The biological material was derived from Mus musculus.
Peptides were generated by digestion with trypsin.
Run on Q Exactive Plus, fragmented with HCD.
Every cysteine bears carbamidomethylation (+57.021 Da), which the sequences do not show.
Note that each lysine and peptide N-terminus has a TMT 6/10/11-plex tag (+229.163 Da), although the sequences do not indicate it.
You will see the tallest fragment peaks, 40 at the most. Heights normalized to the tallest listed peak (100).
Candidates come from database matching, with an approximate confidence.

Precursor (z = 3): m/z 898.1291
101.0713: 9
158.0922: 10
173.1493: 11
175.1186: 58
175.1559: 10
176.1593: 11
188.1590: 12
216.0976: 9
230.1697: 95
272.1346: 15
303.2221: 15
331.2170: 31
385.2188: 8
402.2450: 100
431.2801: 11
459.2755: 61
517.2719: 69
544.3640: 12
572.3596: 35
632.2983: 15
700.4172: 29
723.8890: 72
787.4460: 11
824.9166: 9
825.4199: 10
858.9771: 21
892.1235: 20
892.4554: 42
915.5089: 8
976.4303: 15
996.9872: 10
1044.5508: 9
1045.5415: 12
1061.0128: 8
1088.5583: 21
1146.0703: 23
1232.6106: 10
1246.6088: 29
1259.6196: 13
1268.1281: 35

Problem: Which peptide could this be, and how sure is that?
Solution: TQIQSQESDLKSQEDDLNR
Reliability: secure
Could also be: none in contention

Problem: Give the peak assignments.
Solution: 101.07 immonium Q | 158.09 y(1)-NH3 | 175.12 y(1) | 216.10 int. QS | 230.17 cleaved tag | 272.13 y(2)-NH3 | 303.22 a(1) | 331.22 b(1) | 385.22 y(3)-NH3 | 402.25 y(3) | 431.28 a(2) | 459.28 b(2) | 517.27 y(4) | 544.36 a(3) | 572.36 b(3) | 632.30 y(5) | 700.42 b(4) | 723.89 y(10)++ | 787.45 b(5) | 824.92 y(12)++ | 825.42 y(12)++ iso1 | 858.98 b(11)++ | 892.12 parent-H2O+++ | 892.46 parent-NH3+++ | 915.51 b(6) | 976.43 y(8) | 996.99 y(15)++ | 1044.55 b(7) | 1061.01 y(16)++ | 1088.56 b(15)++ | 1146.07 b(16)++ | 1246.61 b(9)

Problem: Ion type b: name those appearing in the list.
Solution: b1, b2, b3, b4, b5, b6, b7, b9, b11, b15 and b16.